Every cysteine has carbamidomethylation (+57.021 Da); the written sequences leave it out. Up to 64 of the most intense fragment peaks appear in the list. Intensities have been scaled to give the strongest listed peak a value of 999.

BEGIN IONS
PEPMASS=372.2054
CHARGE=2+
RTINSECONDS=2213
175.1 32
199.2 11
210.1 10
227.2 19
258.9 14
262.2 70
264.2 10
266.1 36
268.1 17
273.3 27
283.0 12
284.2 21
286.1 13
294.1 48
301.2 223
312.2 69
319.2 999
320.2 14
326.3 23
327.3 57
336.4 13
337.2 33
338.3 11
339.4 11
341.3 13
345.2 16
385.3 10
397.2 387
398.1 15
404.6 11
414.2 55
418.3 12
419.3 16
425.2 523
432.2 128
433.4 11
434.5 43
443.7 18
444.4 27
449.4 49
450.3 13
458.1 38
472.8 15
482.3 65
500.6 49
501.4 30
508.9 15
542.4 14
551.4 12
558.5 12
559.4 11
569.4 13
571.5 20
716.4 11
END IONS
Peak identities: {"319.2": "y3", "425.2": "b4", "397.2": "a4", "301.2": "y3-H2O", "432.2": "y4", "262.2": "y2", "312.2": "b3", "482.3": "b5", "414.2": "y4-H2O", "294.1": "b3-H2O", "175.1": "y1", "273.3": "y5++", "284.2": "a3", "433.4": "y4 isotope"}
Possible identities:
- [Gln->pyro-Glu]-QSLLGSR | 0.98
Elemental formula: C31H54N10O11
Precursor error: -1.5 ppm
Matched intensity: 77%
Bond coverage: 5 of 6
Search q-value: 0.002
Measured neutral mass: 742.396 Da

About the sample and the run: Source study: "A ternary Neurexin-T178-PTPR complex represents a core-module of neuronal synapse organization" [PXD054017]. Species in the dataset: Mus musculus and Rattus norvegicus. Sample details: material: brain membrane fraction; genotype: NRX3 knockout; treatment: affinity purification with anti-NRX3; method: Orbitrap Elite, CID top10. Peptides were produced with trypsin as the protease. Fragmented using CID. Expect fragment mass errors of up to 0.5 m/z.